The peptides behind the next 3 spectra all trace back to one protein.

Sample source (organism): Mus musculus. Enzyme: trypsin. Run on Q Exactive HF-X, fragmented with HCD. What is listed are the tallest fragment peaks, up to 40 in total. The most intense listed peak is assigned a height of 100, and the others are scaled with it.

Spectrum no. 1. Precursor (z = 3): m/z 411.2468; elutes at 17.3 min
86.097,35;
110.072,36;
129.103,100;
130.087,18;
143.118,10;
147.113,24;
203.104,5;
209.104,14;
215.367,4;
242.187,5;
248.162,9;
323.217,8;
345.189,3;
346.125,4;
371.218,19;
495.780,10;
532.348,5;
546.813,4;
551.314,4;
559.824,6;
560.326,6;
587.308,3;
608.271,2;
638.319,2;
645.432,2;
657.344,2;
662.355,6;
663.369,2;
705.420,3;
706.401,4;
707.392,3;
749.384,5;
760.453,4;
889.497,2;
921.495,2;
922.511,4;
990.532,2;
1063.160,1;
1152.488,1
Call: IKTEDIKKEK
Chance of being right: 0.99
Not ruled out: none found
Peak labels: 129.10: y1-18; 86.10: Imm-L/I; 147.11: y1; 130.09: y1-17; 495.78: y8^2+; 323.22: y5^2+; 560.33: y9^2+ 13C; 559.82: y9^2+; 242.19: b2; 532.35: y4; 760.45: y6; 551.31: y9-17^2+; 346.13: int(TED); 587.31: b5; 645.43: y5; 990.53: y8; 889.50: y7

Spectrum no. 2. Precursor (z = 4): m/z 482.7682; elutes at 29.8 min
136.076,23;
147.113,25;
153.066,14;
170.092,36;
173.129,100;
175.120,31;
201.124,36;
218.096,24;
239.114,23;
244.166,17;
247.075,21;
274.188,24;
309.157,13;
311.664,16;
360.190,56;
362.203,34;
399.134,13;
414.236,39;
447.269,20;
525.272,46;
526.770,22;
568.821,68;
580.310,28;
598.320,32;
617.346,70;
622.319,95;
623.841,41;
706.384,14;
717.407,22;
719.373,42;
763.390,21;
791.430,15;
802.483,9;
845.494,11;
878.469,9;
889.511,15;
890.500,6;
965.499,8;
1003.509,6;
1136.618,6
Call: DAKVPSPPPGHKWKEVR
Chance of being right: 0.99
Not ruled out: none found
Peak labels: 617.35: y10^2+; 568.82: y9^2+; 414.24: b4; 598.32: b6; 175.12: y1; 580.31: b6-18; 274.19: y2; 717.41: y5; 845.49: y6

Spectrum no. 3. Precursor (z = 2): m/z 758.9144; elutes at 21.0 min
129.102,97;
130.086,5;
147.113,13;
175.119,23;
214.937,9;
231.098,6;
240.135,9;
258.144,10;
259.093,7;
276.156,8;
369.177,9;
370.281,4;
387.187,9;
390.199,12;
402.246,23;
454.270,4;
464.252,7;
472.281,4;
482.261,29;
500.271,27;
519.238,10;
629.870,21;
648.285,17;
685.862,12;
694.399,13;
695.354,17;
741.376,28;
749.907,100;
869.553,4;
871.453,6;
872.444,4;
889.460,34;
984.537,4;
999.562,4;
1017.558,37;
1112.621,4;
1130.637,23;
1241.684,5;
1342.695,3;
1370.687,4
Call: EEKLKIKEENEK
Chance of being right: 0.99
Not ruled out: none found
Peak labels: 749.91: parent-18^2+; 129.10: y1-18; 1017.56: y8; 889.46: y7; 482.26: b4-18; 500.27: b4; 1130.64: y9; 629.87: y10^2+; 648.29: y5; 694.40: y11^2+; 147.11: y1; 390.20: y3; 685.86: b11^2+; 258.14: y2-18; 519.24: y4; 387.19: b3; 369.18: b3-18; 276.16: y2; 259.09: b2; 871.45: y7-18; 231.10: a2; 130.09: y1-17; 1241.68: b10; 1112.62: y9-18; 370.28: int(KLK); 872.44: y7-17; 869.55: b7; 999.56: y8-18; 472.28: a4

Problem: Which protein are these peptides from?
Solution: DNA topoisomerase 1 (Top1, Q04750).

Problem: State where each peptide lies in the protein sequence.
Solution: IKTEDIKKEK (154-163), EEKLKIKEENEK (324-335), DAKVPSPPPGHKWKEVR (391-407).

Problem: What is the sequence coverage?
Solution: Together they cover 39 out of 767 residues (5%).